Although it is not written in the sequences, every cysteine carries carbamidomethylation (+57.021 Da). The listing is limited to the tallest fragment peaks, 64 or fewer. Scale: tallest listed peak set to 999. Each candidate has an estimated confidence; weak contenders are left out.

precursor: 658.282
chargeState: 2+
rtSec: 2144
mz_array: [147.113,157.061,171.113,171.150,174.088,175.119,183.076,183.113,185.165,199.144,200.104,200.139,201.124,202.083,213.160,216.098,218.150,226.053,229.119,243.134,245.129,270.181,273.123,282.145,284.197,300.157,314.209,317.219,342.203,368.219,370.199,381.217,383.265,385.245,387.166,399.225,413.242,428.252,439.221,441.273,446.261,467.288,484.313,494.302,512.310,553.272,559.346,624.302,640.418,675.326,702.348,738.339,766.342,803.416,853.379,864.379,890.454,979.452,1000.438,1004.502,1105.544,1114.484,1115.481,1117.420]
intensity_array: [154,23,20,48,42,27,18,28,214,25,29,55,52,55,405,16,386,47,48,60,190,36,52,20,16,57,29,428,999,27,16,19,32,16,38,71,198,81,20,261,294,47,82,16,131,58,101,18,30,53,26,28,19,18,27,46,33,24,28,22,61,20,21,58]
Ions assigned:
- y1 +K, 147.113
- y3 +YE, 439.221
- y4 +N, 553.272
- y5 +A, 624.302
- y6 +N, 738.339
- y7 +D, 853.379
- y8 +F, 1000.438
- y9 +N, 1114.484
- b2 +NS, 202.083
- a2, 174.088
- y9 13C, 1115.481
Top candidate: NSNFDNANYEK
Estimated probability: 90%
Chemical formula: C55H78N16O22
Calculated monoisotopic mass: 1314.5477 Da
Intensity explained: 8%
From protein: RZZ complex subunit KNTC1/ROD C-terminal domain-containing protein (A0A8R1WNZ9)
Protein positions: 804-814
Organism: Bombyx mori
Stretches of unproven order: N1-S2, Y9-E10

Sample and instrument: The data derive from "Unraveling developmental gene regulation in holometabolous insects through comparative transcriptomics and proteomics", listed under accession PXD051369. Biological source: Bombyx mori. Protease for the digest: trypsin. The mass spectrometer used was Orbitrap Exploris 480, with HCD as the fragmentation method.